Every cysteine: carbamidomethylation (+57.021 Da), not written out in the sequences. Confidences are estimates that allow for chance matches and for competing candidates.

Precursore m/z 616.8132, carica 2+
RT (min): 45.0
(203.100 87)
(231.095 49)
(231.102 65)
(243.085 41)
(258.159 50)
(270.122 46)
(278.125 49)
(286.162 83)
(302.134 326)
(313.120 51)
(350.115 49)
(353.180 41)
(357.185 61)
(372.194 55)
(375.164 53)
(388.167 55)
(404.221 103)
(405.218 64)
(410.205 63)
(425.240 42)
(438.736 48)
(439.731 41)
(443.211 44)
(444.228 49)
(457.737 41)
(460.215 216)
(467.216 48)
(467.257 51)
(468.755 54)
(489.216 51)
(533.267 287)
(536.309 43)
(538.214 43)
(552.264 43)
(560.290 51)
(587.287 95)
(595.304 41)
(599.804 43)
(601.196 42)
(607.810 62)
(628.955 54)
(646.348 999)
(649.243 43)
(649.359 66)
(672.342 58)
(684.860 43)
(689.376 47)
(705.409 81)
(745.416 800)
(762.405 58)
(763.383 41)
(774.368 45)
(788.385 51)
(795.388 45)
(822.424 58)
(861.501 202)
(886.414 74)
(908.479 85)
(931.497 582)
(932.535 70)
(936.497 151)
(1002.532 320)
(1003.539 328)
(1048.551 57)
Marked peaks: y4+ = 404.221, y5+ +E = 533.267, y6+ +L = 646.348, y7+ +V = 745.416, y8+ +W = 931.497, y9+ +A = 1002.532, b2+ +TE = 231.095, b3+ +A = 302.134, b5+ +WV = 587.287, y8-NH3++ = 457.737, a2+ = 203.100, p-H2O++ = 607.810, y9+ iso1 = 1003.539
Candidate peptides:
- TEAWVLETAGR (prob. 0.99)
Molecular formula: C54H85N15O18; Theoretical neutral mass: 1231.6197 Da; Bond coverage: 6 of 10; Source protein: Secernin-2 (SCRN2, Q96FV2); Position in protein: 167-177; Measured neutral mass: 1231.612 Da; Stretches of unproven order: T1-E2, T8-R11

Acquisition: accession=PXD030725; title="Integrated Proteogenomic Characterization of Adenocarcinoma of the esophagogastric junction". The biological material was derived from Homo sapiens. Sample conditions: material: esophagogastric junction tissue. Peptides were produced with trypsin as the protease. MS instrument: autoflex.